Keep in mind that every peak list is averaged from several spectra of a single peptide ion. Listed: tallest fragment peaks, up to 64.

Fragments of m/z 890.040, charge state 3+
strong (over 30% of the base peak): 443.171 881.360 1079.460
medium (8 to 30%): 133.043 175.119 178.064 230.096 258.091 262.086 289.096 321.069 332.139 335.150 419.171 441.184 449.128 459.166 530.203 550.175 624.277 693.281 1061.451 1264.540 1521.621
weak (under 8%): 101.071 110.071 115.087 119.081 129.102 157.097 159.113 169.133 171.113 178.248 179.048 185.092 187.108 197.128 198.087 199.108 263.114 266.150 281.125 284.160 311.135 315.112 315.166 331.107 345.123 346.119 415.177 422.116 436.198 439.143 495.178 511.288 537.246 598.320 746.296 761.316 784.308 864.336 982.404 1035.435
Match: TC[Carbamidomethyl]C[Carbamidomethyl]QPVSVQSPC[Carbamidomethyl]GQPTPC[Carbamidomethyl]STTC[Carbamidomethyl]R [99%]
Modifications: carbamidomethylation on C2, carbamidomethylation on C3, carbamidomethylation on C12, carbamidomethylation on C18 and carbamidomethylation on C22 | Monoisotopic mass: 2667.0968 Da | Bond coverage: 15 of 22 | Protein match: Keratin-associated protein 2-2 (KRTAP2-2, Q9BYT5) | Organism: Homo sapiens
Marked peaks: imm(Q) at 101.07, imm(C(cam)) at 133.04, int SP-28 at 157.10, int VS-28 at 159.11, int PV-28 at 169.13, int PT-28 at 171.11, y1 at 175.12, int SP at 185.09, int VS at 187.11, int PV at 197.13, int PT at 199.11, int PC[Carbamidomethyl]-28 at 230.10, int PC[Carbamidomethyl] at 258.09, b2 at 262.09, int PVS-18 at 266.15, int PVS at 284.16, int C[Carbamidomethyl]Q at 289.10, int PC[Carbamidomethyl]G at 315.11, int SVQ at 315.17, int C[Carbamidomethyl]C[Carbamidomethyl] at 321.07, y2 at 335.15, int SPC[Carbamidomethyl] at 345.12, int C[Carbamidomethyl]GQ at 346.12, y3-17 at 419.17, b3 at 422.12, y3 at 436.20, y7^2 at 441.18, int PC[Carbamidomethyl]GQ at 443.17, int C[Carbamidomethyl]C[Carbamidomethyl]Q at 449.13, int PVSVQ at 511.29, y4 at 537.25, b4 at 550.18, int PVSVQS at 598.32, y5 at 624.28, b6 at 746.30, y13^2 at 761.32, y6 at 784.31, y7-17 at 864.34, y7 at 881.36, y8 at 982.40, y9-18 at 1061.45, y9 at 1079.46, y11 at 1264.54, y13 at 1521.62

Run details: Taxonomy: Homo sapiens. Fragmentation type: HCD.